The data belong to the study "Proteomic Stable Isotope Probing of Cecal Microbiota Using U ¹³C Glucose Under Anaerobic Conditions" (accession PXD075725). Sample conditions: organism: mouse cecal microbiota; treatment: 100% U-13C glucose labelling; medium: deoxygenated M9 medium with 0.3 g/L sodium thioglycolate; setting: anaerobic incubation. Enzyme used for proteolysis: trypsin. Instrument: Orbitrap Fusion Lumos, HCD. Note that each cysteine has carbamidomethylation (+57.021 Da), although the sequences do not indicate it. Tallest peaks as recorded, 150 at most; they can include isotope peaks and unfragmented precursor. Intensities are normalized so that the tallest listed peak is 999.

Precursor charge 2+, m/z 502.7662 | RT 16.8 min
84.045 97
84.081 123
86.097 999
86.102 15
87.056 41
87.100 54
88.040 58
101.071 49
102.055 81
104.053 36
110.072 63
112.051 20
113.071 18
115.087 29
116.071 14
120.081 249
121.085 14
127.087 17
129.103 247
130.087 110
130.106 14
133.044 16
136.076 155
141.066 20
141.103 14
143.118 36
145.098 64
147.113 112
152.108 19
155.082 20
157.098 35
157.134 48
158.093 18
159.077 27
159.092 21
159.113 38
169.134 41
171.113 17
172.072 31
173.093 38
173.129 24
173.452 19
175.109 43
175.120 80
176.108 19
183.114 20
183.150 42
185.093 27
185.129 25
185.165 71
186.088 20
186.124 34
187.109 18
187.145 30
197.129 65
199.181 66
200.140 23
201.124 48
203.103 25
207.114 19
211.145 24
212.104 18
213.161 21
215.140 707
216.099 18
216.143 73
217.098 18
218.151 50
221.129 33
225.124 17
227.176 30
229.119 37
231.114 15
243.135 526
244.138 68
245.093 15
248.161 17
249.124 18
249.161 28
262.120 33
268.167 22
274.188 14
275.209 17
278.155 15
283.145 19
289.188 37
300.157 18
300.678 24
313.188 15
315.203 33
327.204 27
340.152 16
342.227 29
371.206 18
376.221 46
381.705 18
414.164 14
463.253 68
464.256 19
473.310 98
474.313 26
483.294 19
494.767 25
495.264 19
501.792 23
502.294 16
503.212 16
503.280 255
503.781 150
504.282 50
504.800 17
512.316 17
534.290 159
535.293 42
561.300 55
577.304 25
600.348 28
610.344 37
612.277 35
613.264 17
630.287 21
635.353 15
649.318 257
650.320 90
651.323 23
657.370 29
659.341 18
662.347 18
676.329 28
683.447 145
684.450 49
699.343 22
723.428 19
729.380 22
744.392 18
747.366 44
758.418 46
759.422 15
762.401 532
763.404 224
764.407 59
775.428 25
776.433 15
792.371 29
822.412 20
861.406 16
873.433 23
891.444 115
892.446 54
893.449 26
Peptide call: LELDASSAAK, probability 99%
Modified residues: none
Calculated mass: 1003.5186 Da
Share of listed intensity explained: 58%
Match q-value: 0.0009
Order taken from the database: none
What each peak is:
84.05 imm(E-H2O)
84.08 imm(K-NH3)
86.10 imm(L/I)
87.10 imm(L/I) M+1
88.04 imm(D)
102.06 imm(E)
129.10 y1-H2O
130.09 y1-NH3
130.11 y1-H2O M+1
141.07 int. AS-H2O
147.11 y1
159.08 int. AS
200.14 y2-H2O
201.12 y2-NH3
215.14 a2
216.14 a2 M+1
218.15 y2
225.12 b2-H2O
229.12 int. LD
243.14 b2
244.14 b2 M+1
289.19 y3
300.16 int. LDA
376.22 y4
381.71 y8^2+
463.25 y5
464.26 y5 M+1
534.29 y6
535.29 y6 M+1
649.32 y7
650.32 y7 M+1
651.32 y7 M+2
744.39 y8-H2O
762.40 y8
763.40 y8 M+1
764.41 y8 M+2
873.43 y9-H2O
891.44 y9
892.45 y9 M+1
893.45 y9 M+2